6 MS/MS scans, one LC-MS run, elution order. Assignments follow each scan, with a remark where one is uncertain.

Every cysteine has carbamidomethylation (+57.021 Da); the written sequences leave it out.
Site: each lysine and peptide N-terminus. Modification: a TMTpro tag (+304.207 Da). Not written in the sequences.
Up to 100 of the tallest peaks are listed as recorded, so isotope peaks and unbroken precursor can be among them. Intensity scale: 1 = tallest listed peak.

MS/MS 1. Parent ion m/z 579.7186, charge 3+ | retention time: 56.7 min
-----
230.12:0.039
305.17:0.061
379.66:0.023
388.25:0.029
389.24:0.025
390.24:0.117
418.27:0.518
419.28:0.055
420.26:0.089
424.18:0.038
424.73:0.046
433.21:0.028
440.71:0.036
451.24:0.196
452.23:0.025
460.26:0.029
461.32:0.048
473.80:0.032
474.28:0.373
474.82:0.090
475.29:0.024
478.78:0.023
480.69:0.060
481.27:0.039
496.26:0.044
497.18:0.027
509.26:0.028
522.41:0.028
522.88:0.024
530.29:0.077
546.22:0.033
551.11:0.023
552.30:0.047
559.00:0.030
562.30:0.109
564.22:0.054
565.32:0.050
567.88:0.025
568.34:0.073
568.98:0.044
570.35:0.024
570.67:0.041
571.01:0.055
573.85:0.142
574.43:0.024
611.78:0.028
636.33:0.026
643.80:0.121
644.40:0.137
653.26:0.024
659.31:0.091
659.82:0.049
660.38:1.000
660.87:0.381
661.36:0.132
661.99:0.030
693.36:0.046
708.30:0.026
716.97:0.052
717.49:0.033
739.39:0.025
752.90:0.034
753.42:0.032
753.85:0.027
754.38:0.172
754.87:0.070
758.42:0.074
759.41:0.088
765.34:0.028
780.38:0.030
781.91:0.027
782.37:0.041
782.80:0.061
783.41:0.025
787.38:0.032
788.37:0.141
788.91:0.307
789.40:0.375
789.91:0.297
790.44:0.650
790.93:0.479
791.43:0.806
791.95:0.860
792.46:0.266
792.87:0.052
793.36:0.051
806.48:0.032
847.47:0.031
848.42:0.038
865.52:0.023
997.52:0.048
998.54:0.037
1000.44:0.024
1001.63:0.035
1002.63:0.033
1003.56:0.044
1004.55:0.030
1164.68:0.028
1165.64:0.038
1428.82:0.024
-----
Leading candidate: LPKPLEK
Estimated probability: 0.75
Next best: something else (prob. 0.25)
Identified fragments:
660.38: y6^2
790.44: y4
418.27: b1
474.28: b3^2
451.24: y1
573.85: prec-H2O^3
644.40: b6^2
390.24: a1
562.30: y2-H2O
419.28: b1+i
693.36: y3
452.23: y1+i
522.88: b4^2

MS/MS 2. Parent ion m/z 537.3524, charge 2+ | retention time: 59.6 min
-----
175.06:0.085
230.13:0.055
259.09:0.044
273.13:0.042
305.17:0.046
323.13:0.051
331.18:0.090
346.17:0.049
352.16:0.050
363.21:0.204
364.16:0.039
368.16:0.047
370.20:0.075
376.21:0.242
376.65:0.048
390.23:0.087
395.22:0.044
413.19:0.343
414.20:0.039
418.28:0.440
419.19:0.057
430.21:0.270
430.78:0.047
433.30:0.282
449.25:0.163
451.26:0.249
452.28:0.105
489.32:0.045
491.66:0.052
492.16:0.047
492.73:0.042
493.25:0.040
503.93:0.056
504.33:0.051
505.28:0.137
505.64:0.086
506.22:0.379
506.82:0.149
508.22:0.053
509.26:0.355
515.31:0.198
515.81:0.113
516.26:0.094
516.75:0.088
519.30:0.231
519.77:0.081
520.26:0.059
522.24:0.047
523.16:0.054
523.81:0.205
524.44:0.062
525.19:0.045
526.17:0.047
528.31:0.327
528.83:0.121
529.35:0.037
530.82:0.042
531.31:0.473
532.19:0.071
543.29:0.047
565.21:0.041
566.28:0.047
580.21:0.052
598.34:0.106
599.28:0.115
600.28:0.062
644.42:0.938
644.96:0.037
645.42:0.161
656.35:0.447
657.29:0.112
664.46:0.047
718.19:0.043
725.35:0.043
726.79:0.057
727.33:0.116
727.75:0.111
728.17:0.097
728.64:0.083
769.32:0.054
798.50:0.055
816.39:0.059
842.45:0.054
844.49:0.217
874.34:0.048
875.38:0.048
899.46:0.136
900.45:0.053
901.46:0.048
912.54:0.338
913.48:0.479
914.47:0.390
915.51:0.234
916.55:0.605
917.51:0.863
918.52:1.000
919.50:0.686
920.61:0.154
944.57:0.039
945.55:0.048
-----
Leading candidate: LLLPGTR
Estimated probability: 0.60
Next best: something else (prob. 0.40)
Identified fragments:
644.42: b3
531.31: b2
656.35: y6
418.28: b1
528.31: prec-H2O^2
430.21: y4
899.46: b6
657.29: y6+i
390.23: a1
175.06: y1
532.19: b2+i
419.19: b1+i
798.50: b5
900.45: b6+i
543.29: y5
259.09: y2-NH3

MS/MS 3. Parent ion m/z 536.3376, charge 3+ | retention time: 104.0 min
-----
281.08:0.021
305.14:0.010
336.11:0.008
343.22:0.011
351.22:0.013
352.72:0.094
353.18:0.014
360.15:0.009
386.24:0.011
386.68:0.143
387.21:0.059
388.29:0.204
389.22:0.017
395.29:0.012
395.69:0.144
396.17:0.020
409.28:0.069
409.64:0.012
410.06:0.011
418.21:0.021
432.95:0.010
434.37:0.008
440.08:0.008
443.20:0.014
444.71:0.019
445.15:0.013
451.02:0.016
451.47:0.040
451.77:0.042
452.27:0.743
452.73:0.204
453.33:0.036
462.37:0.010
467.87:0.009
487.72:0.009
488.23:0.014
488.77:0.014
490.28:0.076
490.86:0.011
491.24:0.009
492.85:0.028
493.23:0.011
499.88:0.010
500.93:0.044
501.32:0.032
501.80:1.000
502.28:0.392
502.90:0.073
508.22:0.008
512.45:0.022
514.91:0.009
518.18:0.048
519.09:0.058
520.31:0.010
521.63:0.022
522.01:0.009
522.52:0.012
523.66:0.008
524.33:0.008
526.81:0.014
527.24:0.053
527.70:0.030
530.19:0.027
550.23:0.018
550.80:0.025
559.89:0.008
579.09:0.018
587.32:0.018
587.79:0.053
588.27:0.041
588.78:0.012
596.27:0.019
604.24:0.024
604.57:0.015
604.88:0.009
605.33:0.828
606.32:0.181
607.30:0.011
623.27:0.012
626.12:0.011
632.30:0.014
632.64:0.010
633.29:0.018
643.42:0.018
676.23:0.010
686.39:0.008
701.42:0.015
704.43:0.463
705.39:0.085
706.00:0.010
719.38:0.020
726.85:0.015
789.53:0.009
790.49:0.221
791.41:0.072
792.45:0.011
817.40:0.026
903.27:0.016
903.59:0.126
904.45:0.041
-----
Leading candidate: unknown

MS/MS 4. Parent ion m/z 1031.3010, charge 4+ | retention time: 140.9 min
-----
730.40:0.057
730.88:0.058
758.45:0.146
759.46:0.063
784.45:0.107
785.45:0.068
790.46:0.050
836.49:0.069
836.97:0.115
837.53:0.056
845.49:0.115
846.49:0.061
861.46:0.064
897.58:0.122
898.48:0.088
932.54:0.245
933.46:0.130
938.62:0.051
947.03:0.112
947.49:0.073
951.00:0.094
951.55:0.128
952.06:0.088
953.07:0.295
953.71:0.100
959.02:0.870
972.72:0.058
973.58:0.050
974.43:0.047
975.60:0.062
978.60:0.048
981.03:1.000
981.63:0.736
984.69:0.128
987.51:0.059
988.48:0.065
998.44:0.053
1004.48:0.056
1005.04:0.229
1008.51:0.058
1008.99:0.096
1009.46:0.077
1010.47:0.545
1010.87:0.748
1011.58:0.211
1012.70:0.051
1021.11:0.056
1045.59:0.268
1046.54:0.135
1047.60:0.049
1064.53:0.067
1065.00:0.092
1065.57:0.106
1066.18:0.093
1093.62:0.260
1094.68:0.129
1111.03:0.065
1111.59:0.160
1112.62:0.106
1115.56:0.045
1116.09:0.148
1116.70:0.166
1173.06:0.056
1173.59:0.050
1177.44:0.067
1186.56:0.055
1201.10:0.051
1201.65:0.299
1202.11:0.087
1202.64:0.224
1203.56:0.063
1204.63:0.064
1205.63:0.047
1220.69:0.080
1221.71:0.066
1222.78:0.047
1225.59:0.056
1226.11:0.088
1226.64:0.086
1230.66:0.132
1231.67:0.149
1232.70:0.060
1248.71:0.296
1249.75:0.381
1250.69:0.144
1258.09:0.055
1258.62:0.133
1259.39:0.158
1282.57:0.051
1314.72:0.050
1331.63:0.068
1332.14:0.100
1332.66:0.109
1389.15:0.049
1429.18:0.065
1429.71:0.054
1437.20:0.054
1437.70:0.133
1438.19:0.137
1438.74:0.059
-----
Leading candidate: unidentified

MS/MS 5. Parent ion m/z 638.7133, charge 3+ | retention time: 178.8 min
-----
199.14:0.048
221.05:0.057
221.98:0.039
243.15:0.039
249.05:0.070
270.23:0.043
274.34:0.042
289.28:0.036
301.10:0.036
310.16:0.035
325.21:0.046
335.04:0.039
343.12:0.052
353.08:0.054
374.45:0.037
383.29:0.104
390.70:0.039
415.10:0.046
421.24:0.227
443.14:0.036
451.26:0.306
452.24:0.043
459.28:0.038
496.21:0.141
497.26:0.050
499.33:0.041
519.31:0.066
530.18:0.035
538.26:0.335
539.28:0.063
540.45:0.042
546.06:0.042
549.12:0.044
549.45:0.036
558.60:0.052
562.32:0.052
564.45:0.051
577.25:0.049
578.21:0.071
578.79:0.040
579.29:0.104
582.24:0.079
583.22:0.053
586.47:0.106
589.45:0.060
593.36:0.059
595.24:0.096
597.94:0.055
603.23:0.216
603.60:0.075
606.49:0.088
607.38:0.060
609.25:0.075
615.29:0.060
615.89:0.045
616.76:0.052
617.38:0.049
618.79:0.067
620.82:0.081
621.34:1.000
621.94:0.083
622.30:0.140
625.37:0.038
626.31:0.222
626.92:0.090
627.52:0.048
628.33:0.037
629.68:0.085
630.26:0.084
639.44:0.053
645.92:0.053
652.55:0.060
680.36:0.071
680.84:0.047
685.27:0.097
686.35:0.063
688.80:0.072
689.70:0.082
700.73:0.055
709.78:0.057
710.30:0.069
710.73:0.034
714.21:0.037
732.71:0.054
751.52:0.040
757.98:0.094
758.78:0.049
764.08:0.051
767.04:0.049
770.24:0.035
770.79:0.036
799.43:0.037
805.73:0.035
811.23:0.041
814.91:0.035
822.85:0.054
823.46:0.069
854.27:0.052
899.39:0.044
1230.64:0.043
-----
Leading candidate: none found

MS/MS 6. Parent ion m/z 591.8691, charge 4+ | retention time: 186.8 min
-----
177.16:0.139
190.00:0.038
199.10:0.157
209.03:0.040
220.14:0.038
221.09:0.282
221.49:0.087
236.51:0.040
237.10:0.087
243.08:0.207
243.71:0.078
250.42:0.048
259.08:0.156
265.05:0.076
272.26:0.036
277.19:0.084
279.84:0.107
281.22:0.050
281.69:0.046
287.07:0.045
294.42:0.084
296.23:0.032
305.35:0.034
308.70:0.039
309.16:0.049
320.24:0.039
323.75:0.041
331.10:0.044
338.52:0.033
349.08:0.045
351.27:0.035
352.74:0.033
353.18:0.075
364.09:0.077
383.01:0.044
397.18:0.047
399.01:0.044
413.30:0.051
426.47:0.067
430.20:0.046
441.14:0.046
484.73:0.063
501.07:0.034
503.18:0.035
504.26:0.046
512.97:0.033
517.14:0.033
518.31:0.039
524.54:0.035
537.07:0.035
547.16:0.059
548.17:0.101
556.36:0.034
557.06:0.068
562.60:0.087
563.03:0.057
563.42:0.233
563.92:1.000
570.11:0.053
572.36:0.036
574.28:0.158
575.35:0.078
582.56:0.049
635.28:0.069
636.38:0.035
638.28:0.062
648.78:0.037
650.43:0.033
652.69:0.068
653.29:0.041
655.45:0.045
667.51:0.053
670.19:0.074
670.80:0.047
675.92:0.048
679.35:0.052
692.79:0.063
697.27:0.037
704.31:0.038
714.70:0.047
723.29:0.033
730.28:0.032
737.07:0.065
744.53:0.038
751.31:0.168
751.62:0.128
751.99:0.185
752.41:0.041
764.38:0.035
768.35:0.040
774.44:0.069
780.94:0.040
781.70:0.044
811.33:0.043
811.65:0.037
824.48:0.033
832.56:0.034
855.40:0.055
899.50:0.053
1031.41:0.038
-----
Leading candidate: none found

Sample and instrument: The analysed material came from Homo sapiens. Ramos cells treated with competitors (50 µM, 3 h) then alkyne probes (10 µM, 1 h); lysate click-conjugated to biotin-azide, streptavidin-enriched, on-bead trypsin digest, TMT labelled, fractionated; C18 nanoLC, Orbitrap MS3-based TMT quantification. Experimental condition: strain: Ramos; material: cells; extract: streptavidin enrichment of probe-labelled proteins (protein-directed ABPP); method: TMT multiplex, MS3, Orbitrap; multiplexed conditions: DMSO or competitors FWG-1A, FWG-1B, FWG-2A, FWG-2B (50 µM, 3 h) followed by alkyne probes FWG-3A, FWG-3B, FWG-4A, FWG-4B (10 µM, 1 h); fraction: 10. The digestion used trypsin. Precursor fragmentation: CID. Low-resolution MS/MS; allow 0.5 m/z on fragment masses.